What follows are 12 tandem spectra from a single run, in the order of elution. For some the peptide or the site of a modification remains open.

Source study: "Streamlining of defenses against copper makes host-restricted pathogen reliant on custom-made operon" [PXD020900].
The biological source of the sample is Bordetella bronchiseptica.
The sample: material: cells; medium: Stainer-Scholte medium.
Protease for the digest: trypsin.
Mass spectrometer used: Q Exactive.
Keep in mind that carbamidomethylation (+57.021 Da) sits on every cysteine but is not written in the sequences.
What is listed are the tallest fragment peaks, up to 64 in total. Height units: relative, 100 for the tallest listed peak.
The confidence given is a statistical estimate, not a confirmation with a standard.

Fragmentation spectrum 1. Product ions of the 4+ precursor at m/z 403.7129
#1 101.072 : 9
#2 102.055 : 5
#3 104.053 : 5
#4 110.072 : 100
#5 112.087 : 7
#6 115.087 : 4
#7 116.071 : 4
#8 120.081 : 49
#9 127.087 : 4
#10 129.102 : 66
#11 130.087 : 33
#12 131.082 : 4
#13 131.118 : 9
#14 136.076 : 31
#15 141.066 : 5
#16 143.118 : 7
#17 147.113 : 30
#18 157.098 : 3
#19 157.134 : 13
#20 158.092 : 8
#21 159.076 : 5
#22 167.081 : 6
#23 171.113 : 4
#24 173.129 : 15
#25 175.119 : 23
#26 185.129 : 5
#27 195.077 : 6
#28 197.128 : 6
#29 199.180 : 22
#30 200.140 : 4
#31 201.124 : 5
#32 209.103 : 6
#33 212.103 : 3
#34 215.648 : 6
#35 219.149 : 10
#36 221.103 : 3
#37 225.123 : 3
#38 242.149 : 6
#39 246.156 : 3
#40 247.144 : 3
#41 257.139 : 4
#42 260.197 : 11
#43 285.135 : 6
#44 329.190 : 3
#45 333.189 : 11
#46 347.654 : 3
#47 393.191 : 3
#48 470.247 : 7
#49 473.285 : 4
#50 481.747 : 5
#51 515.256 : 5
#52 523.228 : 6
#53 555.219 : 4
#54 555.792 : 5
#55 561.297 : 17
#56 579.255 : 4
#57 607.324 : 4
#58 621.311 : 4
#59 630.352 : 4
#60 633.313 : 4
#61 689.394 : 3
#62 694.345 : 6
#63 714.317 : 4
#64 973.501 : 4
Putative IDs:
1. HFVGRPSPVYHASR selected as M+2 (0.55)
Measured neutral mass: 1610.822 Da (M+2 peak)
Explained peaks: y1+ = 175.12 | y3+ = 333.19 | y4+ = 470.25 | y5+ = 633.31 | b2+ = 285.14 | y1-NH3+ = 158.09 | a2+ = 257.14 | immonium H = 110.07 | immonium R-NH3 = 112.09 | immonium F = 120.08 | immonium Y = 136.08

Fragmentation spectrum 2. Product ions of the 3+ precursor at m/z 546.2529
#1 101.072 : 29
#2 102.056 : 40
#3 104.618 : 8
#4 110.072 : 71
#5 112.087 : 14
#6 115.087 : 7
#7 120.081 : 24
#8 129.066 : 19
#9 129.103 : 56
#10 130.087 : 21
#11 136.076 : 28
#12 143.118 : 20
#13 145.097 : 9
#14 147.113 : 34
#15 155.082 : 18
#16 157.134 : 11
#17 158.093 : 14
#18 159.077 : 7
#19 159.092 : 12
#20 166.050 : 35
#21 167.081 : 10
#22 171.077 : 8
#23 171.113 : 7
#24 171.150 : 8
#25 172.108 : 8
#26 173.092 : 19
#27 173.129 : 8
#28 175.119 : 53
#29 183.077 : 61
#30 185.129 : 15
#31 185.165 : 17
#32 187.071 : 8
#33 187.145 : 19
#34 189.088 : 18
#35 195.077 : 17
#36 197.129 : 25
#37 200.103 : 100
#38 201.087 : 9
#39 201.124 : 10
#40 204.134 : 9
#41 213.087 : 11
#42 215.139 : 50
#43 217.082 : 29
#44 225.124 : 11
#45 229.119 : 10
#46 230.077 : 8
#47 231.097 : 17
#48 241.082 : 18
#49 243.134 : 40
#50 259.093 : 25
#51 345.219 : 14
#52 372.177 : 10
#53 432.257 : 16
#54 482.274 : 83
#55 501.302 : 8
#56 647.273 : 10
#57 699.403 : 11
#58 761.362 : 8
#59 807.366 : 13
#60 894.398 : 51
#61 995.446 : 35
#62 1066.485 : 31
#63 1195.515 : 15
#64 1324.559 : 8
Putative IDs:
1. AQIEEATSD(-h2o)YDREK (0.45)
2. AQIEEATSDYD(-h2o)REK (0.45)
Protein's organism: Bordetella bronchiseptica; Measured neutral mass: 1635.737 Da
Explained peaks under the best match: y1+ = 147.11 | y3+ = 432.26 | y6+ = 807.37 | y7+ = 894.40 | y8+ = 995.45 | y9+ = 1066.49 | y10+ = 1195.52 | y11+ = 1324.56 | b2+ = 200.10 | y1-H2O+ = 129.10 | y1-NH3+ = 130.09 | b2-NH3+ = 183.08 | a2+ = 172.11 | int IEE = 372.18 | immonium Q = 101.07 | immonium E = 102.06 | immonium R-NH3 = 112.09 | immonium Y = 136.08

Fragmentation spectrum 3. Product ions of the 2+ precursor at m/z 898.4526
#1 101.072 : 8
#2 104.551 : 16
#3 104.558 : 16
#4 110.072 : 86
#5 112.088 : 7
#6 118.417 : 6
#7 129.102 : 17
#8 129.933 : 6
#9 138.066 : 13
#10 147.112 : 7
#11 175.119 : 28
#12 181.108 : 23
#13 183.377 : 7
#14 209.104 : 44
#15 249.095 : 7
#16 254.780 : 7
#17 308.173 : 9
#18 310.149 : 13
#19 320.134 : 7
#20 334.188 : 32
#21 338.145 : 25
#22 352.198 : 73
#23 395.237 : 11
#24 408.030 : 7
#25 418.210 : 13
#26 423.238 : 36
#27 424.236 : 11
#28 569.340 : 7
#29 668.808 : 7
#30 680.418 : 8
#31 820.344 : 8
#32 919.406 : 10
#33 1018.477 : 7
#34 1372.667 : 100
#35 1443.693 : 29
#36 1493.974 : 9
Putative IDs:
1. ITHAPSGIVVQCQNDR selected as M+1 (0.90)
Calculated mass: 1793.8843 Da; Cleavages seen: 6 of 15; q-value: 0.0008; Protein's organism: Bordetella bronchiseptica; Measured neutral mass: 1794.891 Da (M+1 peak)
Explained peaks: y1+ = 175.12 | y6+ = 820.34 | y7+ = 919.41 | y8+ = 1018.48 | y12+ = 1372.67 | y13+ = 1443.69 | b3+ = 352.20 | b4+ = 423.24 | b3-H2O+ = 334.19 | int HA-CO = 181.11 | int HA = 209.10 | int THA = 310.15 | immonium Q = 101.07 | immonium H = 110.07 | immonium R-NH3 = 112.09

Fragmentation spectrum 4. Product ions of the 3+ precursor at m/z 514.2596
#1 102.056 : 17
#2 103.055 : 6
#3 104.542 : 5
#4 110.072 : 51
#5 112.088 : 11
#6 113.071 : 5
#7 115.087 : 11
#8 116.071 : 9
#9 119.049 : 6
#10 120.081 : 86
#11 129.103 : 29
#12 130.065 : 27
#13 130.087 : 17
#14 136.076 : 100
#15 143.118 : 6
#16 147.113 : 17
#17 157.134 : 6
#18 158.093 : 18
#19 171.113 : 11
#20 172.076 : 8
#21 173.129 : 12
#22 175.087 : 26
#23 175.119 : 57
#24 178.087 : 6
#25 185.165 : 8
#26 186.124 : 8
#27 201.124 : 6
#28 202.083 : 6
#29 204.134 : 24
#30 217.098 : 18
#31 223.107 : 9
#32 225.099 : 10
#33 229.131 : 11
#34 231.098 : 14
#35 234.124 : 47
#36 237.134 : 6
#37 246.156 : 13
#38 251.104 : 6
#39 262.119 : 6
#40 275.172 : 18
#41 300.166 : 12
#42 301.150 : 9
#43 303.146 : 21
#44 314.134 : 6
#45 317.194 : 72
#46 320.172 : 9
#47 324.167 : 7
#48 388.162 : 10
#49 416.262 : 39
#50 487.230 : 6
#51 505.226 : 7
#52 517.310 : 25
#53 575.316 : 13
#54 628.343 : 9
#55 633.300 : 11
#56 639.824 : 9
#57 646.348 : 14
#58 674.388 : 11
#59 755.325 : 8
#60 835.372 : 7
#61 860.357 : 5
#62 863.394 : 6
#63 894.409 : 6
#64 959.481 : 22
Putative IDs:
1. NFYRPTDETVAAR selected as M+1 (0.99)
Calculated mass: 1538.7478 Da; Cleavages seen: 8 of 12; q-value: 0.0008; Protein's organism: Bordetella bronchiseptica; Measured neutral mass: 1539.757 Da (M+1 peak)
Explained peaks: y1+ = 175.12 | y2+ = 246.16 | y3+ = 317.19 | y4+ = 416.26 | y5+ = 517.31 | y6+ = 646.35 | y9+ = 959.48 | y11++ = 639.82 | b2+ = 262.12 | b7+ = 894.41 | y1-NH3+ = 158.09 | y2-NH3+ = 229.13 | y3-NH3+ = 300.17 | y6-H2O+ = 628.34 | a2+ = 234.12 | int VA-CO = 143.12 | int VA = 171.11 | int TV-CO = 173.13 | int TV = 201.12 | int ET = 231.10 | int PTD = 314.13 | int YR = 320.17 | immonium E = 102.06 | immonium R-NH3 = 112.09 | immonium F = 120.08 | immonium Y = 136.08

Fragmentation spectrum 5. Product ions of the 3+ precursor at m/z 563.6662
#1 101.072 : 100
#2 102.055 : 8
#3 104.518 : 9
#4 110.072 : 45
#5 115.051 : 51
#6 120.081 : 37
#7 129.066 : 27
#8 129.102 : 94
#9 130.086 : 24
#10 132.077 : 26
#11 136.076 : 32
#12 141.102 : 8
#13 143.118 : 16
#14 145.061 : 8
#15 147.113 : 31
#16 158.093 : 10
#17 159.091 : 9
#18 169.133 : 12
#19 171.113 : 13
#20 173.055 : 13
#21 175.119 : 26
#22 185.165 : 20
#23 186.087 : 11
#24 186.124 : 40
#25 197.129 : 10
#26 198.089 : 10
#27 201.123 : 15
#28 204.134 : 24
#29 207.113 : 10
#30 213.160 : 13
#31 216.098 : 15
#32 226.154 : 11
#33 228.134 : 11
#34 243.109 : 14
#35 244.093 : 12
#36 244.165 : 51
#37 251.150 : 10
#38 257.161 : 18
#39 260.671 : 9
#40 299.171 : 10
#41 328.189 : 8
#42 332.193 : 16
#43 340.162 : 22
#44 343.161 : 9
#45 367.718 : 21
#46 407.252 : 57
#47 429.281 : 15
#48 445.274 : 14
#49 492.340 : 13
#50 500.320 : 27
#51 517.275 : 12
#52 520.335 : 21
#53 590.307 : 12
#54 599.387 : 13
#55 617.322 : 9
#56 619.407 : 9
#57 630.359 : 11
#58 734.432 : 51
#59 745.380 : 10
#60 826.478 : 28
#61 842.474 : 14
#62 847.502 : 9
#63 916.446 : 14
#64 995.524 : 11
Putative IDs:
1. RLHLVDLN(deam)GAVAGKPK (0.90)
Calculated mass: 1687.9733 Da; Cleavages seen: 10 of 15; Protein's organism: Bordetella bronchiseptica; Measured neutral mass: 1687.977 Da
Explained peaks: y1+ = 147.11 | y2+ = 244.17 | y4+ = 429.28 | y5+ = 500.32 | y6+ = 599.39 | y9+ = 842.47 | b3+ = 407.25 | b4+ = 520.34 | b4++ = 260.67 | b5+ = 619.41 | b6+ = 734.43 | b6++ = 367.72 | y1-H2O+ = 129.10 | y1-NH3+ = 130.09 | y2-H2O+ = 226.15 | a4+ = 492.34 | int GAV = 228.13 | int N(deam)GA = 244.09 | int AGK = 257.16 | int GAVA = 299.17 | int LVD = 328.19 | int N(deam)GAV = 343.16 | immonium H = 110.07

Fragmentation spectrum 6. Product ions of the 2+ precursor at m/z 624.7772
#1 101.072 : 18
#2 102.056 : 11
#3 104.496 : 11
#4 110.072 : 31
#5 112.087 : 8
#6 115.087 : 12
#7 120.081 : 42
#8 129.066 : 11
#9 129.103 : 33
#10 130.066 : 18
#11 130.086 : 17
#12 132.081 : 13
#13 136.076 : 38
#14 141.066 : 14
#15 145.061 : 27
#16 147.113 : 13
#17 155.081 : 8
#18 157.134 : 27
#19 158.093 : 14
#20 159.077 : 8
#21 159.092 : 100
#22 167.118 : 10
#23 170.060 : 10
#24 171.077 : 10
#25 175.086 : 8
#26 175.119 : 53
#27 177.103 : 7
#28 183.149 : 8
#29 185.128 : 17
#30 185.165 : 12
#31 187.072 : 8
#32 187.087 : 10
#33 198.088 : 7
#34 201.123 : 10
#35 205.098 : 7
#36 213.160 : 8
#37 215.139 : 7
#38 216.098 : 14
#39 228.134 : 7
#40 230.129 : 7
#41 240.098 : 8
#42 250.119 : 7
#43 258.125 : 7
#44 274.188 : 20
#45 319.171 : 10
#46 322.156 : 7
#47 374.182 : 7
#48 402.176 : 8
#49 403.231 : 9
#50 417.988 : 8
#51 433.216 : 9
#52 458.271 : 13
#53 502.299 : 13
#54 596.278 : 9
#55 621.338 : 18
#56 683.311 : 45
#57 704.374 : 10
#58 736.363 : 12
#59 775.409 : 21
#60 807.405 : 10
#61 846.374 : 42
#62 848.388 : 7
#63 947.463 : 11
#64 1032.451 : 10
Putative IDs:
1. SGAWYSYSGNR selected as M+1 (0.99)
Calculated mass: 1246.5367 Da; Cleavages seen: 7 of 10; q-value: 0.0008; Protein's organism: Bordetella bronchiseptica; Measured neutral mass: 1247.540 Da (M+1 peak)
Explained peaks: y1+ = 175.12 | y4+ = 433.22 | y5+ = 596.28 | y6+ = 683.31 | y7+ = 846.37 | y8+ = 1032.45 | b2+ = 145.06 | b3+ = 216.10 | b4+ = 402.18 | y1-NH3+ = 158.09 | b3-H2O+ = 198.09 | a4+ = 374.18 | immonium R-NH3 = 112.09 | immonium Y = 136.08 | immonium W = 159.09

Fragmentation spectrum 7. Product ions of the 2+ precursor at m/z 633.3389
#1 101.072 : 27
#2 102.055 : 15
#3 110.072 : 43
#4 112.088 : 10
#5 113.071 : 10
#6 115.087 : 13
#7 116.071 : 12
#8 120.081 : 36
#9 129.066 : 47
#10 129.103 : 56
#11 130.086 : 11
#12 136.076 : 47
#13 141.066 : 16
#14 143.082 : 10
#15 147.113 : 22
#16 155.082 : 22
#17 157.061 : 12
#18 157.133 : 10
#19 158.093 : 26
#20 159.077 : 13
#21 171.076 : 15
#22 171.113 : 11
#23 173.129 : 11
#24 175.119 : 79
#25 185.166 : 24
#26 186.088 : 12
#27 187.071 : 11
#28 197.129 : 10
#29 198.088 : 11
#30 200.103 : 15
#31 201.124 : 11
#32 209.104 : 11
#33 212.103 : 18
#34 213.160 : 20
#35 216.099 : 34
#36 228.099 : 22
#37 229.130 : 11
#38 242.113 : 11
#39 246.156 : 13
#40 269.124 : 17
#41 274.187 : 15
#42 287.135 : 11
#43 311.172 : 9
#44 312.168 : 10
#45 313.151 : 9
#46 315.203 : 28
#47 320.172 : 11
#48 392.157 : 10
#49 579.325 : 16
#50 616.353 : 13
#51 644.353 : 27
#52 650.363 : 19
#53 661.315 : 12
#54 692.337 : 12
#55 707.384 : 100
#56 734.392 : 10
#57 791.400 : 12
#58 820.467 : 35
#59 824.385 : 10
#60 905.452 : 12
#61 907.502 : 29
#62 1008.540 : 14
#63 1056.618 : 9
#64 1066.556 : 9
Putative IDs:
1. AGAGTSIGAAYVAR selected as M+1 (0.99)
Calculated mass: 1263.6571 Da; Cleavages seen: 10 of 13; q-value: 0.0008; Protein's organism: Bordetella bronchiseptica; Measured neutral mass: 1264.663 Da (M+1 peak)
Explained peaks: y1+ = 175.12 | y2+ = 246.16 | y5+ = 579.33 | y6+ = 650.36 | y7+ = 707.38 | y8+ = 820.47 | y9+ = 907.50 | y10+ = 1008.54 | b2+ = 129.07 | b3+ = 200.10 | y1-NH3+ = 158.09 | y2-NH3+ = 229.13 | a2+ = 101.07 | int GAG = 186.09 | int GAGT = 287.14 | immonium R-NH3 = 112.09 | immonium Y = 136.08

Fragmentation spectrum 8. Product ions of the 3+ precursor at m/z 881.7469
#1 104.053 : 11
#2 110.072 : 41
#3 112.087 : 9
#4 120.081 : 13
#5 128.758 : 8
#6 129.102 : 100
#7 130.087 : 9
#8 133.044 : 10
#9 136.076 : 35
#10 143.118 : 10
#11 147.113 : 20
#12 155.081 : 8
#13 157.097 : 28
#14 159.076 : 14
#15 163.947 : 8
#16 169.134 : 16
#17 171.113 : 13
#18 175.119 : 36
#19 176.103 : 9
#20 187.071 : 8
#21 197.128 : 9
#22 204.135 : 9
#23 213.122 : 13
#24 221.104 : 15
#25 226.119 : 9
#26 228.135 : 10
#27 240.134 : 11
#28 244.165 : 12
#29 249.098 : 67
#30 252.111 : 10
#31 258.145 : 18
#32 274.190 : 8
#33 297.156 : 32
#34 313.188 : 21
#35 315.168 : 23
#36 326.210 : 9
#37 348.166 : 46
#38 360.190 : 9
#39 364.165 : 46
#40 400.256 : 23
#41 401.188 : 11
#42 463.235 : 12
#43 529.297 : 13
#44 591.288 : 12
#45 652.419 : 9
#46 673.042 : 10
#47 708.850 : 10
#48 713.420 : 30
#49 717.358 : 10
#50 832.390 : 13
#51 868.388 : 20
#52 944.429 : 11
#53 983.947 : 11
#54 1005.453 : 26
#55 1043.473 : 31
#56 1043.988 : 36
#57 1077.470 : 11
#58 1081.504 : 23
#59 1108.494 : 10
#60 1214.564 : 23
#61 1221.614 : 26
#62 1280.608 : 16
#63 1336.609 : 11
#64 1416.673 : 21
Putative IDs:
1. GVTGIEPGYAGGHVEHPTYEQVCGK selected as M+1 (0.90)
Calculated mass: 2641.2231 Da; Cleavages seen: 10 of 24; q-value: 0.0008; Protein's organism: Bordetella bronchiseptica; Measured neutral mass: 2642.219 Da (M+1 peak)
Explained peaks: y1+ = 147.11 | y2+ = 204.14 | y3+ = 364.17 | y4+ = 463.24 | y5+ = 591.29 | y9+ = 1081.50 | y19++ = 1043.47 | b2+ = 157.10 | b3+ = 258.15 | b4+ = 315.17 | y1-NH3+ = 130.09 | b3-H2O+ = 240.13 | b4-H2O+ = 297.16 | a2+ = 129.10 | int GGH = 252.11 | immonium H = 110.07 | immonium C(cam) = 133.04 | immonium Y = 136.08

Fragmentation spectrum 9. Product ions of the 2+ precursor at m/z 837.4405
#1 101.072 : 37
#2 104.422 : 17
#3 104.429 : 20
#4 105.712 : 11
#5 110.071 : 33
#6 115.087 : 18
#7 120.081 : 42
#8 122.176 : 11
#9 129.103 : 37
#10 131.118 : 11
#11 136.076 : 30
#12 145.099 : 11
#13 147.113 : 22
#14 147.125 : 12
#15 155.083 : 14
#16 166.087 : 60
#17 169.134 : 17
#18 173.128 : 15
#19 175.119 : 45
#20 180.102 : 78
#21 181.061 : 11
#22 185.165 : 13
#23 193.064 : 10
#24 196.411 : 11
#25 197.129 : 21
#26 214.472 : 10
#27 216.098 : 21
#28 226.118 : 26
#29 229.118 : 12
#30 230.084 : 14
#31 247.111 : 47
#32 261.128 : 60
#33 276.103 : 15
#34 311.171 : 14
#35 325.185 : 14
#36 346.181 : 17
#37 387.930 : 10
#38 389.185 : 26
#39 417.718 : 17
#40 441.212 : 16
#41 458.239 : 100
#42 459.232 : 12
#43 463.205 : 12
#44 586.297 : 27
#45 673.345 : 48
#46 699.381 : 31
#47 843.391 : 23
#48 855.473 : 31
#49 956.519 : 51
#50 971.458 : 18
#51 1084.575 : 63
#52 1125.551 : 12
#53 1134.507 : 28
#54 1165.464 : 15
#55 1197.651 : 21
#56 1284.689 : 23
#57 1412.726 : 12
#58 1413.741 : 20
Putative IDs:
1. LM(ox)QSIQTGVLQPGER selected as M+1 (0.99)
Calculated mass: 1671.8614 Da; Cleavages seen: 10 of 14; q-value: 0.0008; Protein's organism: Bordetella bronchiseptica; Measured neutral mass: 1672.866 Da (M+1 peak)
Explained peaks: y1+ = 175.12 | y4+ = 458.24 | y5+ = 586.30 | y6+ = 699.38 | y8+ = 855.47 | y9+ = 956.52 | y10+ = 1084.58 | y11+ = 1197.65 | y12+ = 1284.69 | b2+ = 261.13 | b3+ = 389.19 | y4-NH3+ = 441.21 | b2-CH4SO+ = 197.13 | b3-CH4SO+ = 325.19 | immonium Q = 101.07

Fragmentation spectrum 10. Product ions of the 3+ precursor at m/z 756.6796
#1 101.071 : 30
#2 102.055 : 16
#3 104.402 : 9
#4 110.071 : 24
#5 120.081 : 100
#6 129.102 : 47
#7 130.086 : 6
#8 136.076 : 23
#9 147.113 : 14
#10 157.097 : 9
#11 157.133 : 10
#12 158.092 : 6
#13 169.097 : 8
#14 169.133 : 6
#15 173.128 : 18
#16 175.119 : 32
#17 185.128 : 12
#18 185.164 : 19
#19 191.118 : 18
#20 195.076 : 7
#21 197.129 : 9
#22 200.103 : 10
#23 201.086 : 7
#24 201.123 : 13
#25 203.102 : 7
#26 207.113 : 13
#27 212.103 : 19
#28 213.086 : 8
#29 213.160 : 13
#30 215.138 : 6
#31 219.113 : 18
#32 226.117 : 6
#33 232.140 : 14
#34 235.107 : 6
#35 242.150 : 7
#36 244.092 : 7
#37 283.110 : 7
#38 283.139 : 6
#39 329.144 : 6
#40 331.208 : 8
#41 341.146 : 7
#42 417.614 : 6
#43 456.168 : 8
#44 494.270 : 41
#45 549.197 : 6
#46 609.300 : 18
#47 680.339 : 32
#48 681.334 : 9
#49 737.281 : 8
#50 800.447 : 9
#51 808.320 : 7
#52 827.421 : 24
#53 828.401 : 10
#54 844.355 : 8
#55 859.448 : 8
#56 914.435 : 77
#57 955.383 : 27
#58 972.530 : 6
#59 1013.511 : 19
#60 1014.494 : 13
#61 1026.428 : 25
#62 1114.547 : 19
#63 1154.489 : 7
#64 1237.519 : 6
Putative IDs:
1. FASTHD(-h2o)GEQAQTVSFADYVGR (0.60)
2. FASTHDGE(-h2o)QAQTVSFADYVGR (0.15)
3. FAST(-h2o)HDGEQAQTVSFADYVGR (0.10)
4. FAS(-h2o)THDGEQAQTVSFADYVGR (0.05)
Protein's organism: Bordetella bronchiseptica; Measured neutral mass: 2267.017 Da
Explained peaks under the best match: y1+ = 175.12 | y2+ = 232.14 | y3+ = 331.21 | y4+ = 494.27 | y5+ = 609.30 | y6+ = 680.34 | y8+ = 914.44 | y9+ = 1013.51 | y10+ = 1114.55 | b2+ = 219.11 | b9+ = 955.38 | b10+ = 1026.43 | b11+ = 1154.49 | y1-NH3+ = 158.09 | b12-H2O+ = 1237.52 | a2+ = 191.12 | int VG-CO = 129.10 | int VG = 157.10 | int TV-CO = 173.13 | int QA = 200.10 | int TV = 201.12 | int SF-CO = 207.11 | int SF = 235.11 | int EQA = 329.14 | immonium Q = 101.07 | immonium E = 102.06 | immonium H = 110.07 | immonium F = 120.08 | immonium Y = 136.08

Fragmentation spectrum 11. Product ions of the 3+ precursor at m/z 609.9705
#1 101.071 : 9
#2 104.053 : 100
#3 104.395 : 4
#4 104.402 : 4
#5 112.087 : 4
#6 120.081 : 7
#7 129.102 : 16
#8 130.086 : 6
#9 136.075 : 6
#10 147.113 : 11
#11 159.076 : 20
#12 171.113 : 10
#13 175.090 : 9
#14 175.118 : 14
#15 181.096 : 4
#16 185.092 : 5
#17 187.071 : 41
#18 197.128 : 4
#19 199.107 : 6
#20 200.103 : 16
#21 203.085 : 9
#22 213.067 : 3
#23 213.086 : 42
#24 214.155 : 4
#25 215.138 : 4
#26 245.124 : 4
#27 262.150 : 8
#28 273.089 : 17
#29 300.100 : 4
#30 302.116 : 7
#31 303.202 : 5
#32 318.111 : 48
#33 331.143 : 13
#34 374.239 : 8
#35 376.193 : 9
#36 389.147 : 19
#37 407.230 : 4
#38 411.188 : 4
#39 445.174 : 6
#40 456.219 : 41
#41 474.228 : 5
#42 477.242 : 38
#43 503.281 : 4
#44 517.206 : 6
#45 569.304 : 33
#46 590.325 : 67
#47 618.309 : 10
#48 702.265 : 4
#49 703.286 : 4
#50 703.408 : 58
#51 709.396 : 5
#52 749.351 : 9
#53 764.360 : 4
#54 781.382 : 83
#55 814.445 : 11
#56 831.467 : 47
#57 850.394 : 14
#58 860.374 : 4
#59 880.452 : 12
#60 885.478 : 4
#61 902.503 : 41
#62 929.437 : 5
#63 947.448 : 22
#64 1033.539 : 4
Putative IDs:
1. RSPDLPDVPTMDEAGVK selected as M+1 (0.99)
Calculated mass: 1825.8880 Da; Cleavages seen: 11 of 16; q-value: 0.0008; Protein's organism: Bordetella bronchiseptica; Measured neutral mass: 1826.890 Da (M+1 peak)
Explained peaks: y1+ = 147.11 | y3+ = 303.20 | y4+ = 374.24 | y5+ = 503.28 | y6+ = 618.31 | y7+ = 749.35 | y8+ = 850.39 | y9+ = 947.45 | y9++ = 474.23 | b4+ = 456.22 | b5+ = 569.30 | b7+ = 781.38 | b8+ = 880.45 | y1-H2O+ = 129.10 | y1-NH3+ = 130.09 | y9-H2O+ = 929.44 | b7-NH3+ = 764.36 | int PTMD = 445.17 | immonium M = 104.05 | immonium R-NH3 = 112.09

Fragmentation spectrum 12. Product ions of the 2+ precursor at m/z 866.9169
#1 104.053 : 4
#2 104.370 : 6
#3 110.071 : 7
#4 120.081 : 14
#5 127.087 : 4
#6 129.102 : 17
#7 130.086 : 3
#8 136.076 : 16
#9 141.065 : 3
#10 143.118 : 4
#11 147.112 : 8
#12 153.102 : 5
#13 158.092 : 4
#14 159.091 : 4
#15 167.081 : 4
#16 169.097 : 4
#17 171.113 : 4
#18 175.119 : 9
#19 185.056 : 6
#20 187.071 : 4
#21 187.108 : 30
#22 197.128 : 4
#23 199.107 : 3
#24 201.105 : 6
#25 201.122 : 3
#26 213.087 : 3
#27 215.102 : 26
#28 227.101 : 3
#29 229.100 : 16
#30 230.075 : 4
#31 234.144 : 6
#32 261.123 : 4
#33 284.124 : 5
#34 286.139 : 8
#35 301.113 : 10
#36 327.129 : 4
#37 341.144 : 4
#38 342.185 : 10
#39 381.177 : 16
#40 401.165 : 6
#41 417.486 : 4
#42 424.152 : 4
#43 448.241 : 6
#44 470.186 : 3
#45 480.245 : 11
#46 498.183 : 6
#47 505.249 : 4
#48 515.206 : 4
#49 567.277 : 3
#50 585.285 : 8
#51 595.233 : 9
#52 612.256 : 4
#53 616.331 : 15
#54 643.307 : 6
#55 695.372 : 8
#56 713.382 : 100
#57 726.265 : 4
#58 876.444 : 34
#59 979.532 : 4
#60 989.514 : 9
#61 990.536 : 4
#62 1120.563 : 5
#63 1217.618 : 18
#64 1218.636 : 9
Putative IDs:
1. DVADNPMIYPPADVSK selected as M+1 (0.99)
Calculated mass: 1730.8185 Da; Cleavages seen: 11 of 15; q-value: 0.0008; Protein's organism: Bordetella bronchiseptica; Measured neutral mass: 1731.819 Da (M+1 peak)
Explained peaks: y1+ = 147.11 | y2+ = 234.14 | y4+ = 448.24 | y6+ = 616.33 | y7+ = 713.38 | y8+ = 876.44 | y10+ = 1120.56 | y11+ = 1217.62 | b2+ = 215.10 | b3+ = 286.14 | b4+ = 401.17 | b5+ = 515.21 | b6+ = 612.26 | y1-H2O+ = 129.10 | y1-NH3+ = 130.09 | y7-H2O+ = 695.37 | b5-NH3+ = 498.18 | b6-NH3+ = 595.23 | b7-NH3+ = 726.27 | a2+ = 187.11 | int VA-CO = 143.12 | int PA = 169.10 | int VA = 171.11 | int AD = 187.07 | int PM-CO = 201.11 | int PM = 229.10 | int DN = 230.08 | int YP = 261.12 | int PAD = 284.12 | int ADN = 301.11 | int DNP = 327.13 | int PMI = 342.19 | int PPAD = 381.18 | int PPADV = 480.25 | int PMIY = 505.25 | int PPADVS = 567.28 | immonium M = 104.05 | immonium Y = 136.08